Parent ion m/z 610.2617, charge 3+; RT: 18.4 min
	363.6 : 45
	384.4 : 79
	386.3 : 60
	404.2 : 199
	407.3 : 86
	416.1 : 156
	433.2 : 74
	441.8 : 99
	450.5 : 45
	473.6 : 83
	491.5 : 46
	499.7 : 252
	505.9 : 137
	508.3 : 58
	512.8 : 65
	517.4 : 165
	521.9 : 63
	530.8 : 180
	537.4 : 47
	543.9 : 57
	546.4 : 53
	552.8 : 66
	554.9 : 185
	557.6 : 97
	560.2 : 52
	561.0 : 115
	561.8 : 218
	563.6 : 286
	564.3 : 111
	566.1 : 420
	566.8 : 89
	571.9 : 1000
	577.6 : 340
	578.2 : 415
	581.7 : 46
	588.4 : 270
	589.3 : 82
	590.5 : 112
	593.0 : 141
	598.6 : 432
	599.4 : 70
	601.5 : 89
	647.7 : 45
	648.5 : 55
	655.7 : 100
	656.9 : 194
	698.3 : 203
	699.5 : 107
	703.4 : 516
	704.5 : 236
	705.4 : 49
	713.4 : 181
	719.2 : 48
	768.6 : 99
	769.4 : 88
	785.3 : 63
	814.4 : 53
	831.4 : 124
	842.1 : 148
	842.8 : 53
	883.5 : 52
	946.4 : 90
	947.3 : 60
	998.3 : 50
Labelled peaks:
mz,ion
404.2,y3 +QEK
517.4,y4 +I
588.4,y5 +A
703.4,y6 +D
831.4,y7 +Q
946.4,y8 +D
530.8,y9²⁺ +N
566.1,y10²⁺ +A
698.3,b6
883.5,b8 +AN
998.3,b9 +D
499.7,b9²⁺
563.6,b10²⁺ +Q
656.9,b12²⁺ +DA
713.4,b13²⁺ +I
842.1,b15²⁺ +QE
386.3,y3-H2O
814.4,y7-NH3
554.9,b10-H2O²⁺
577.6,precursor-H3PO4³⁺
589.3,y5 13C
704.5,y6 13C
947.3,y8 13C
Call: SSS(+79.97)RAEANDQDAIQEK
P(correct): 40%
Other candidates: SS(+79.97)SRAEANDQDAIQEK (40%); S(+79.97)SSRAEANDQDAIQEK (20%)
Same sequence; the site is what is uncertain.
Precursor neutral mass: 1827.763 Da

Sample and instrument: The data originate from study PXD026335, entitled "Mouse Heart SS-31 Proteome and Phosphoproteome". The biological material was derived from Mus musculus. The digestion used trypsin. Peptides were fragmented with CID. Fragment m/z values are accurate only to about 0.5.